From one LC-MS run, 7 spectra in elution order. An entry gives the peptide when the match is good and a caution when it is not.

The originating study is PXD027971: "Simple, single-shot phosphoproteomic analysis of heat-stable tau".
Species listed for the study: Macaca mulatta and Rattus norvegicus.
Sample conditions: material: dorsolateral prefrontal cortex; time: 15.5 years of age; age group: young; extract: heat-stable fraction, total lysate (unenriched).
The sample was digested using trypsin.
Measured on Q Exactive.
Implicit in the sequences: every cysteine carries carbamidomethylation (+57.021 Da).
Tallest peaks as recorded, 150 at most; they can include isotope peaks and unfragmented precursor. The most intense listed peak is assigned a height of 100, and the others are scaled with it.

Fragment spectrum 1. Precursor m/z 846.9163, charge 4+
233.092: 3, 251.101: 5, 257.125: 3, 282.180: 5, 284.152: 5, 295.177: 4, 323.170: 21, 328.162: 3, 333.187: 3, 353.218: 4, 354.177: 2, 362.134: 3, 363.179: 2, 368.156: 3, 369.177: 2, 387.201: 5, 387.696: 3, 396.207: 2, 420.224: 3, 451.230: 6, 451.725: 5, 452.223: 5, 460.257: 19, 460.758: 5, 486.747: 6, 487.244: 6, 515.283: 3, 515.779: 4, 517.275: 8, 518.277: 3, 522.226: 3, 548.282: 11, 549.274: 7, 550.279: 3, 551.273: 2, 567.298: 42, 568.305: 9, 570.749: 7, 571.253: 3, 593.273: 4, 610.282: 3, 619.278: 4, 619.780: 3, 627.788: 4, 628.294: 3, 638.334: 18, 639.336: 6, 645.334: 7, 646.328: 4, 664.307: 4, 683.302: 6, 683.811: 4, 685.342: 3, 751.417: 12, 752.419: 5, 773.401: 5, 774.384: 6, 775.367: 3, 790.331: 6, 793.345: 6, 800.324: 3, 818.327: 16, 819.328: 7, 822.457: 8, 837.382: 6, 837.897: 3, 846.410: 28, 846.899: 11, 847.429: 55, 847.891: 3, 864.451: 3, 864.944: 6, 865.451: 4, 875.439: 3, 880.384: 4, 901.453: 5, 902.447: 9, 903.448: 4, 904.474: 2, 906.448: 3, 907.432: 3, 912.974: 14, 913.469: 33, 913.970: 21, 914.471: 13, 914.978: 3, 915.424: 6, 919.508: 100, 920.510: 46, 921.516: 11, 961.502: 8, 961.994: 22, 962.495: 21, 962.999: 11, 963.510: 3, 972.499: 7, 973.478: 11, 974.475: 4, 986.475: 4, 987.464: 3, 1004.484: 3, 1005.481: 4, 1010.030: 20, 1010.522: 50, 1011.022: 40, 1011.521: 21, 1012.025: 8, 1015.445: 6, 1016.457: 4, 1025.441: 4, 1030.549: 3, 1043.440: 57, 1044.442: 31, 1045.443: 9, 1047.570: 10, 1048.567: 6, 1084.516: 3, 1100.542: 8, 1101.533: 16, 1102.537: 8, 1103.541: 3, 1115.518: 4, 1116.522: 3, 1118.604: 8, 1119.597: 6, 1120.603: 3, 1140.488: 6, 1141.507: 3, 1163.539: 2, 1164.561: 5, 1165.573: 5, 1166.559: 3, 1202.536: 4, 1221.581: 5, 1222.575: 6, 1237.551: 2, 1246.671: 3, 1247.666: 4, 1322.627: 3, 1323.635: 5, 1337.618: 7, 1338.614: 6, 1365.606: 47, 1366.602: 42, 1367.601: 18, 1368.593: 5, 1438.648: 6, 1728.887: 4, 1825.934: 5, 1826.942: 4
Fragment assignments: y3 +SAR 333.187, y5 +PH 567.298, y5 2+ 284.152, y6 +A 638.334, y7 +L 751.417, y8 +A 822.457, y9 +P 919.508, y9 2+ 460.257, y10 +Q 1047.570, y11 +A 1118.604, y12 +Q 1246.671, y16 1728.887, y16 2+ 864.944, y17 +P 1825.934, y17 2+ 913.469, y18 2+ +P 961.994, y19 2+ +P 1010.522, b2 +YS 251.101, b7 818.327, b10 +PGA 1043.440, b10 2+ 522.226, b11 +P 1140.488, b11 2+ 570.749, b12 +P 1237.551, b12 2+ 619.278, b13 +Q 1365.606, b13 2+ 683.302, b19 2+ 1005.481, y10-NH3 1030.549, y10-H2O 2+ 515.283, y10-NH3 2+ 515.779, y17-H2O 2+ 904.474, b2-H2O 233.092, b3-H2O 362.134, b7-H2O 800.324, b10-H2O 1025.441, b12-H2O 2+ 610.282, a7 790.331, a10 1015.445, a13 1337.618, internal QQ 257.125, internal PAL 282.180, internal PPQ 323.170, internal QAQ 328.162, internal PALA 353.218, internal PQQ 354.177, internal HPGA 363.179, internal TEH 368.156, internal PPQP 420.224, internal PPQQ 451.230, internal PPQPP 517.275, internal PPPQQ 548.282, internal PPPPQQ 645.334, y9 2+ iso1 460.758, internal PPQPP iso1 518.277, y5 iso1 568.305, b11 2+ iso1 571.253, b12 2+ iso1 619.780, y6 iso1 639.336, y7 iso1 752.419, b7 iso1 819.328, y16 2+ iso1 865.451, y17 2+ iso1 913.970, y17 2+ iso2 914.471, y17 2+ iso3 914.978, y9 iso1 920.510, y9 iso2 921.516, y18 2+ iso1 962.495, y18 2+ iso2 962.999, y19 2+ iso1 1011.022, y19 2+ iso2 1011.521, y19 2+ iso3 1012.025, a10 iso1 1016.457, b10 iso1 1044.442, b10 iso2 1045.443, y10 iso1 1048.567, y12 iso1 1247.666, a13 iso1 1338.614, b13 iso1 1366.602, b13 iso2 1367.601, b13 iso3 1368.593, y17 iso1 1826.942
Interpretation: YSEATEHPGAPPQPPPPQQQ(+0.98)QAQPALAPHSAR
Confidence in the match: unlikely
Could also be: YSEATEHPGAPPQPPPPQ(+0.98)QQQAQPALAPHSAR [unlikely]; YSEATEHPGAPPQPPPPQQ(+0.98)QQAQPALAPHSAR [unlikely]; YSEATEHPGAPPQPPPPQQQQ(+0.98)AQPALAPHSAR [unlikely]
Organism: Macaca mulatta

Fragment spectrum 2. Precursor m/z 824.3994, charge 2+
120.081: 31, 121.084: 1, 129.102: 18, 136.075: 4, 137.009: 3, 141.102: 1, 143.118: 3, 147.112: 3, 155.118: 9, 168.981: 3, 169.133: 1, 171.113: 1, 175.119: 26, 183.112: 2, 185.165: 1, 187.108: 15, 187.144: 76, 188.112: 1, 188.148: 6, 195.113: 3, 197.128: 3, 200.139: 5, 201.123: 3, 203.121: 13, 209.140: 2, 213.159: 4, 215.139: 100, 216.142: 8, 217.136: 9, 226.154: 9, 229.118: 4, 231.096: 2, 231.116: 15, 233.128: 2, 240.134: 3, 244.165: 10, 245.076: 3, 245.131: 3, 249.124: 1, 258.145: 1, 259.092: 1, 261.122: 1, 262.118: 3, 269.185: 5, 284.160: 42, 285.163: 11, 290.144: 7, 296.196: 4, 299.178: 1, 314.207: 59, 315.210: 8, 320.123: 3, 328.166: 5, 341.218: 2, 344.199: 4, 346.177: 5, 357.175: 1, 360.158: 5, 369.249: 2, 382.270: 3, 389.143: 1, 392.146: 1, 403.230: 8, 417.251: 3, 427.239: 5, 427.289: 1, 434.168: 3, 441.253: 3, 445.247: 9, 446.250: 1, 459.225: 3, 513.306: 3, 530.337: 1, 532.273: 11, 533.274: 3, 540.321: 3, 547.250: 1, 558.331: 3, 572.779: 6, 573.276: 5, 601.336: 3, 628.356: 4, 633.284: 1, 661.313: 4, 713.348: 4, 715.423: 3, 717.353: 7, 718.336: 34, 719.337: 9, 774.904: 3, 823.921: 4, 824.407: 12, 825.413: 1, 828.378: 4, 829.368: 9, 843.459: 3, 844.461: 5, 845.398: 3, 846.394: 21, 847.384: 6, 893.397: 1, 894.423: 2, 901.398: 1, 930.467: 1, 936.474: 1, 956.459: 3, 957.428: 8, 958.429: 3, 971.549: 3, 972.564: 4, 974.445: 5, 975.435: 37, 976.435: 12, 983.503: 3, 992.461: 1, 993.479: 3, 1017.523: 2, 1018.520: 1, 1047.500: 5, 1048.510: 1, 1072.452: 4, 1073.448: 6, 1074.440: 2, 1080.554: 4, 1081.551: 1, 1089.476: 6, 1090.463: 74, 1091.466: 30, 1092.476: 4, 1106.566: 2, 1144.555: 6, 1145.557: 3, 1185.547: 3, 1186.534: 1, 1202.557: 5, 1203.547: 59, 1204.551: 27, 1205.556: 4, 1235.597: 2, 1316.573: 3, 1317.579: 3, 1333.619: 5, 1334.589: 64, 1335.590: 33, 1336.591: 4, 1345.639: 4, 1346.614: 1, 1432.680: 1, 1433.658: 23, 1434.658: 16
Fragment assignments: y1 +R 175.119, y2 +D 290.144, y3 +L 403.230, y4 +Q(+0.98) 532.273, y5 +E 661.313, y6 +G 718.336, y7 +Q 846.394, y8 +E 975.435, y9 +D 1090.463, y10 +L 1203.547, y11 +M 1334.589, y12 +V 1433.658, b2 +TL 215.139, b3 +V 314.207, b4 +M 445.247, b5 +L 558.331, b8 +DEQ 930.467, y7-H2O 828.378, y7-NH3 829.368, y8-H2O 957.428, y9-H2O 1072.452, y10-H2O 1185.547, y11-H2O 1316.573, b2-H2O 197.128, b3-H2O 296.196, b4-H2O 427.239, b5-H2O 540.321, a2 187.144, a4 417.251, a5 530.337, internal LV-CO 185.165, internal LD-CO 201.123, internal VM-CO 203.121, internal LV 213.159, internal ML-CO 217.136, internal LD 229.118, internal EQ(+0.98)-CO 231.096, internal VM 231.116, internal DE 245.076, internal ML 245.131, internal EQ(+0.98) 259.092, internal LVM 344.199, internal MLD 360.158, internal VMLD 459.225, a2 iso1 188.148, b2 iso1 216.142, b3 iso1 315.210, b4 iso1 446.250, y4 iso1 533.274, y6 iso1 719.337, y8-H2O iso1 958.429, y8 iso1 976.435, y9 iso1 1091.466, y9 iso2 1092.476, y10 iso1 1204.551, y10 iso2 1205.556, y11-H2O iso1 1317.579, y11 iso1 1335.590, y11 iso2 1336.591, y12 iso1 1434.658
Interpretation: TLVMLDEQGEQ(+0.98)LDR
Confidence in the match: confident
Calculated monoisotopic mass: 1646.7822 Da; Backbone bonds with an ion: 12 of 13

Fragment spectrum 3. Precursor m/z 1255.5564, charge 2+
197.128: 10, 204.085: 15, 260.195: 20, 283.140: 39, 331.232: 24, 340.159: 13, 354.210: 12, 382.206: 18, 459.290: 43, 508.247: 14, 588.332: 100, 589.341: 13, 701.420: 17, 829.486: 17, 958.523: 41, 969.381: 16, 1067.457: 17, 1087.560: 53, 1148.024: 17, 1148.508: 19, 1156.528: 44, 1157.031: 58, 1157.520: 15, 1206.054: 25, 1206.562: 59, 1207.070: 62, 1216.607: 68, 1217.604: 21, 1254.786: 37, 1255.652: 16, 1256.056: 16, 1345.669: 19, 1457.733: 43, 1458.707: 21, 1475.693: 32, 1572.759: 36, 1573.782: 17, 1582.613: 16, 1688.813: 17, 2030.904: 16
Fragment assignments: y2 +IK 260.195, y3 +A 331.232, y4 +Q 459.290, y5 +E 588.332, y6 +I 701.420, y7 +Q 829.486, y8 +E 958.523, y9 +E 1087.560, y10 +E 1216.607, y12 +LQ 1457.733, y13 +D 1572.759, b2 +VP 197.128, b4 +GQ 382.206, y21-H3PO4 2+ 1156.528, b6-H3PO4 508.247, b11-H3PO4 1067.457, b15-H3PO4 1582.613, a4 354.210, parent-H3PO4 2+ 1206.054, internal PGQ 283.140, internal PGQG 340.159, y5 iso1 589.341, y21-H3PO4 2+ iso1 1157.031, parent-H3PO4 2+ iso1 1206.562, parent-H3PO4 2+ iso2 1207.070, y10 iso1 1217.604
Interpretation: VPGQGS(+79.97)SEDDLQEEEQIEQAIK picked at isotope +1
Confidence in the match: probable
Calculated monoisotopic mass: 2508.0905 Da; Backbone bonds with an ion: 13 of 21

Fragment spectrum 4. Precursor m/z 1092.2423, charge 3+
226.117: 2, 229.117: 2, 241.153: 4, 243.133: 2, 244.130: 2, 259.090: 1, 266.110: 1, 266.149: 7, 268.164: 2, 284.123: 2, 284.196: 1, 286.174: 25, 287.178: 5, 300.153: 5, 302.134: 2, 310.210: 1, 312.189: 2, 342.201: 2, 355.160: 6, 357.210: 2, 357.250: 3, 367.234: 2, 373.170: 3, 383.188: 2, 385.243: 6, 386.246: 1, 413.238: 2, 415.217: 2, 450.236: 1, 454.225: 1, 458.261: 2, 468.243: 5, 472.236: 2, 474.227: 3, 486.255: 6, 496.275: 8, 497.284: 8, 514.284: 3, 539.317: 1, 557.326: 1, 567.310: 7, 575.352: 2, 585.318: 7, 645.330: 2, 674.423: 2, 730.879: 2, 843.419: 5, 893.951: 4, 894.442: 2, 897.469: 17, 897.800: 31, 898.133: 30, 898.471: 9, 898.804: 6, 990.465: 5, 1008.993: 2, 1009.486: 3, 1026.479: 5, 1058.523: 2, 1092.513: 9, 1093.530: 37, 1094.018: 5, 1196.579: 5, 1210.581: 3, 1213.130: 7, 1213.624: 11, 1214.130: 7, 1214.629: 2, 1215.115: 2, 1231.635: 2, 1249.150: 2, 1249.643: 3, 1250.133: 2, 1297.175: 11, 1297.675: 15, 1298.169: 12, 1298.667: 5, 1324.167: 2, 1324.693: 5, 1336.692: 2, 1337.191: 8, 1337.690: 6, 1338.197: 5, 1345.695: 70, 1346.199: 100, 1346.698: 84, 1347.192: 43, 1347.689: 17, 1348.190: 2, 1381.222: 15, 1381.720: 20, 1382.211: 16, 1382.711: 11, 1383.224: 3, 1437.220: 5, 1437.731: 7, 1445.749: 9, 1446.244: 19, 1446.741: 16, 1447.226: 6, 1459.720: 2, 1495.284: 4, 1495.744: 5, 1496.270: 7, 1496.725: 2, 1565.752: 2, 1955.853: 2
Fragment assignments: y5 497.284, y8 2+ +VYR 458.261, y14 1459.720, y16 2+ +PE 843.419, y17 2+ +T 893.951, y19 2+ +TE 1008.993, y20 2+ +V 1058.523, y23 2+ +PVI 1213.130, y25 2+ +PA 1297.175, y26 2+ +P 1345.695, y27 2+ +A 1381.222, y28 2+ +Q(+0.98) 1445.749, y29 2+ +V 1495.284, b3 +TAL 286.174, b4 +V 385.243, b5 +Q(+0.98) 514.284, b6 +A 585.318, y26-H2O 2+ 1336.692, y26-NH3 2+ 1337.191, y28-NH3 2+ 1437.220, b3-H2O 268.164, b4-H2O 367.234, b5-H2O 496.275, b6-H2O 567.310, a4 357.250, a6 557.326, internal PGA 226.117, internal VQ(+0.98) 229.117, internal SGV 244.130, internal APP 266.149, internal ALV 284.196, internal VQ(+0.98)A 300.153, internal PVI 310.210, internal LVQ(+0.98) 342.201, internal ALVQ(+0.98) 413.238, internal PPAPVI 575.352, b3 iso1 287.178, b4 iso1 386.246, y19 2+ iso1 1009.486, y23 2+ iso1 1213.624, y23 2+ iso2 1214.130, y23 2+ iso3 1214.629, y25 2+ iso1 1297.675, y25 2+ iso2 1298.169, y25 2+ iso3 1298.667, y26-NH3 2+ iso1 1337.690, y26-NH3 2+ iso2 1338.197, y26 2+ iso1 1346.199, y26 2+ iso2 1346.698, y26 2+ iso3 1347.192, y27 2+ iso1 1381.720, y27 2+ iso2 1382.211, y27 2+ iso3 1382.711, y28-NH3 2+ iso1 1437.731, y28 2+ iso1 1446.244, y28 2+ iso2 1446.741
Interpretation: TALVQ(+0.98)APPAPVIVTETPEPAMTSGVYRPPGAR
Confidence in the match: probable
Calculated monoisotopic mass: 3273.7067 Da; Backbone bonds with an ion: 13 of 31

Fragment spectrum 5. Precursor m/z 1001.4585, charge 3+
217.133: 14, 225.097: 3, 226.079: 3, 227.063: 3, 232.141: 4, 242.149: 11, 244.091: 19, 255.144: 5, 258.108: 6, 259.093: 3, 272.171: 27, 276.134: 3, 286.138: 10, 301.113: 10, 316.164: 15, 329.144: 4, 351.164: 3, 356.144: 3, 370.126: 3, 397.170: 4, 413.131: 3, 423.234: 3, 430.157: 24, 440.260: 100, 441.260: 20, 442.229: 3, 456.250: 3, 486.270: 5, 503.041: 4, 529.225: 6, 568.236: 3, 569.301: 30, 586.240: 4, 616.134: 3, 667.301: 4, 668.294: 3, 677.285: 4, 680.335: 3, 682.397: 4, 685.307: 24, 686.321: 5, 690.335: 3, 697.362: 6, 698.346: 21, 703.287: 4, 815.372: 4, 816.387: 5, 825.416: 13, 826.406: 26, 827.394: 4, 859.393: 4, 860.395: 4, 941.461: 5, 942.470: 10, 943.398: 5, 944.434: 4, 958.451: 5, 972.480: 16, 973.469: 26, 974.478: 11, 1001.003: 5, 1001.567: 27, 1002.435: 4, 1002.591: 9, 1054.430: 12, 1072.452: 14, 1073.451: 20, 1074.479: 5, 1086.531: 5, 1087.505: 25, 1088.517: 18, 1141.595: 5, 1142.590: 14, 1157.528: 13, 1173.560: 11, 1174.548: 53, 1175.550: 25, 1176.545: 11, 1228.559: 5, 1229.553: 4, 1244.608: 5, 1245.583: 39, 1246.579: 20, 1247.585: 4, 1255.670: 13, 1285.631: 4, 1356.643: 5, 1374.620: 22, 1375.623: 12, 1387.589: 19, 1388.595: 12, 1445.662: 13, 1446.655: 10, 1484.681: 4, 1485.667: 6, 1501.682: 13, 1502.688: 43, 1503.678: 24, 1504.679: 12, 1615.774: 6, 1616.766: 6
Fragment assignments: y2 +PR 272.171, y4 +PA 440.260, y5 +E 569.301, y6 +Q(+0.98) 698.346, y7 +Q 826.406, y8 +F 973.469, y9 +N 1087.505, y10 +S 1174.548, y11 +A 1245.583, y12 +E 1374.620, y13 +A 1445.662, y14 +G 1502.688, y15 +L 1615.774, b2 +DQ 244.091, b3 +G 301.113, b4 +E 430.157, b5 +V 529.225, b6 +G 586.240, b7 +V 685.307, b9 +EE 943.398, b10 +E 1072.452, b13 +PFA 1387.589, y2-NH3 255.144, y4-NH3 423.234, y6-H2O 680.335, y10-NH3 1157.528, y11-NH3 1228.559, y14-H2O 1484.681, y14-NH3 1485.667, b2-H2O 226.079, b2-NH3 227.063, b4-NH3 413.131, b6-H2O 568.236, b7-H2O 667.301, b7-NH3 668.294, b10-H2O 1054.430, parent 2+ 1501.682, internal ALG 242.149, internal QQ(+0.98) 258.108, internal EE 259.093, internal FQ 276.134, internal GEV 286.138, internal PFA 316.164, internal GAEA 329.144, internal EEP 356.144, internal PFALG 486.270, y4 iso1 441.260, y8 iso1 974.478, y9 iso1 1088.517, y10 iso1 1175.550, y10 iso2 1176.545, y11-NH3 iso1 1229.553, y11 iso1 1246.579, y11 iso2 1247.585, y12 iso1 1375.623, b13 iso1 1388.595, y13 iso1 1446.655, y15 iso1 1616.766
Interpretation: DQGEVGVEEEPFALGAEASNFQQ(+0.98)EPAPR
Confidence in the match: possible
Could also be: DQGEVGVEEEPFALGAEASNFQ(+0.98)QEPAPR [unlikely]; DQGEVGVEEEPFALGAEASN(+0.98)FQQEPAPR [unlikely]

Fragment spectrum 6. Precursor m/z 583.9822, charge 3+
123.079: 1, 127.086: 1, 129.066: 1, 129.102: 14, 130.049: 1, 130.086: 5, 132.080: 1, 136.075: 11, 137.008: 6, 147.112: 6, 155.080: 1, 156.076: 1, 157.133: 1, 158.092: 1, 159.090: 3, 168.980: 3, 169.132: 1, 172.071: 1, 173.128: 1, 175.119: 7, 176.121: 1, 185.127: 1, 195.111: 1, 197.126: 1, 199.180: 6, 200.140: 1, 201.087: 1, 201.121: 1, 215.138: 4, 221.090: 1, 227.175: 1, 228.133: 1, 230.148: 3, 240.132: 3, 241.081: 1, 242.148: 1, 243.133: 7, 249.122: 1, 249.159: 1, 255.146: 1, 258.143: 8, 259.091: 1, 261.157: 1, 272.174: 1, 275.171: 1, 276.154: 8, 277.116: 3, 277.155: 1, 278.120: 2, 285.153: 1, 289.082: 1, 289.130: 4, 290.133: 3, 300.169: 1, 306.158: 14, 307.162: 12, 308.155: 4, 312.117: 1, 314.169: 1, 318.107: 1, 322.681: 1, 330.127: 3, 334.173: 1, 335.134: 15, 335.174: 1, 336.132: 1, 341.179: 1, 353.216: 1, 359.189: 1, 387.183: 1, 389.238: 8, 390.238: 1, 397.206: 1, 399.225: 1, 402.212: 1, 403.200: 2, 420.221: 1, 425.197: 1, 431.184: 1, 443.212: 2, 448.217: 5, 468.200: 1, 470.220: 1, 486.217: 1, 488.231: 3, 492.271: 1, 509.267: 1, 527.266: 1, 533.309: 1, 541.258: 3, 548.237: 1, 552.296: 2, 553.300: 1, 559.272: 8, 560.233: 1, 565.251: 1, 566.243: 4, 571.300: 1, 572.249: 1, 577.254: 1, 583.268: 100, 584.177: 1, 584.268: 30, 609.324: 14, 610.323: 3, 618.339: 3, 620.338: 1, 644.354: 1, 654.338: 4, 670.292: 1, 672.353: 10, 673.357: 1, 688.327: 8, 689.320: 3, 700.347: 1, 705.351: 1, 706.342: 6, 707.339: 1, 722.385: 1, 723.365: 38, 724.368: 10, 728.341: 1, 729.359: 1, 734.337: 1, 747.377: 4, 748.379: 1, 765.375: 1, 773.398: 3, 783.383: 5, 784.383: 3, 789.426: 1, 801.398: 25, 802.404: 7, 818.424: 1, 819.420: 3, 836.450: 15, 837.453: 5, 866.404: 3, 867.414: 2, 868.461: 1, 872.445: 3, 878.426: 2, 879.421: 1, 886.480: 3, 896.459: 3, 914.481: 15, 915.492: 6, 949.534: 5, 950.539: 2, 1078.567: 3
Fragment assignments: y1 +K 147.112, y2 +Q(+0.98) 276.154, y3 +I 389.238, y4 +Y 552.296, y5 +G 609.324, y6 +N 723.365, y7 +I 836.450, y8 +L 949.534, y9 +E 1078.567, b2 +TK 230.148, b3 +E 359.189, b4 +E 488.231, b5 +A 559.272, b6 +L 672.353, b7 +E 801.398, b8 +L 914.481, b10 2+ +IN 571.300, y1-H2O 129.102, y1-NH3 130.086, y2-H2O 258.143, y6-NH3 706.342, y7-NH3 819.420, b3-H2O 341.179, b4-H2O 470.220, b5-H2O 541.258, b6-H2O 654.338, b7-H2O 783.383, b8-H2O 896.459, a7 773.398, a8 886.480, internal AL-CO 157.133, internal NG 172.071, internal AL 185.127, internal LI-CO 199.180, internal IN-CO 200.140, internal EA 201.087, internal LE-CO 215.138, internal GY 221.090, internal LI 227.175, internal IN 228.133, internal EE-H2O 241.081, internal LE 243.133, internal YI-CO 249.159, internal EE 259.091, internal YI 277.155, internal ING 285.153, internal EEA-H2O 312.117, internal EAL 314.169, internal EEA 330.127, internal GYI 334.173, internal NGY 335.134, internal KEE 387.183, internal EEAL 443.212, internal INGY 448.217, Y immonium 136.075, y3 iso1 390.238, y4 iso1 553.300, y5 iso1 610.323, b6 iso1 673.357, y6-NH3 iso1 707.339, y6 iso1 724.368, b7-H2O iso1 784.383, b7 iso1 802.404, y7 iso1 837.453, b8 iso1 915.492, y8 iso1 950.539
Interpretation: TKEEALELINGYIQ(+0.98)K
Confidence in the match: confident
Calculated monoisotopic mass: 1748.9196 Da; Backbone bonds with an ion: 13 of 14

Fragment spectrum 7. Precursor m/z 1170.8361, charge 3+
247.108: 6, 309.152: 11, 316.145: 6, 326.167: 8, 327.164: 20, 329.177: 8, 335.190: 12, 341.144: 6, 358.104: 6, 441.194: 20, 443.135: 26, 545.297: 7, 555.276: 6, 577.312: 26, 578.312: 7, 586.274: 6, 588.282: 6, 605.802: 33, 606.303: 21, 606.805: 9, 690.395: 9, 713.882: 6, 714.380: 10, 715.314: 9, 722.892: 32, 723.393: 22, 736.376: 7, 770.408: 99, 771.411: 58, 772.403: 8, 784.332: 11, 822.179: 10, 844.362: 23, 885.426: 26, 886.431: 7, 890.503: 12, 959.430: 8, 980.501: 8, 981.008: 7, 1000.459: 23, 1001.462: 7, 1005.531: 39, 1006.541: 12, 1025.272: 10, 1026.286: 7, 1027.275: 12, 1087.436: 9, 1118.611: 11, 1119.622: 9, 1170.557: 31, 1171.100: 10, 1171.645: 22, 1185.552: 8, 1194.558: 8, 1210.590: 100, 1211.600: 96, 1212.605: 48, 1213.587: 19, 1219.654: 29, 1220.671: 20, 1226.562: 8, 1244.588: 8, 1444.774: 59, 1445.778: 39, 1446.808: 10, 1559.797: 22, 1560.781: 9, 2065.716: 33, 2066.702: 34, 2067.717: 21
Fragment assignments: y3 +STK 335.190, y5 +EL 577.312, y6 +I 690.395, y8 +SL 890.503, y9 +D 1005.531, y10 +I 1118.611, y11 +T 1219.654, y13 +PQ 1444.774, y13 2+ 722.892, y14 +D 1559.797, b3 +KEA 329.177, b6 +EGA 586.274, b7 +E 715.314, b8 +E 844.362, b11 +GGE 1087.436, b19 2065.716, y13-H2O 2+ 713.882, y13-NH3 2+ 714.380, b4-NH3 441.194, internal PQT-H2O 309.152, internal IDS 316.145, internal PQT 327.164, y5 iso1 578.312, y13 2+ iso1 723.393, y9 iso1 1006.541, y10 iso1 1119.622, y13 iso1 1445.778, b19 iso1 2066.702, b19 iso2 2067.717
Interpretation: KEAEGAEEGGEEDDDEEMDPQTIDSLIELSTK picked at isotope +1
Confidence in the match: probable
Calculated monoisotopic mass: 3508.5047 Da; Backbone bonds with an ion: 14 of 31; Organism: Macaca mulatta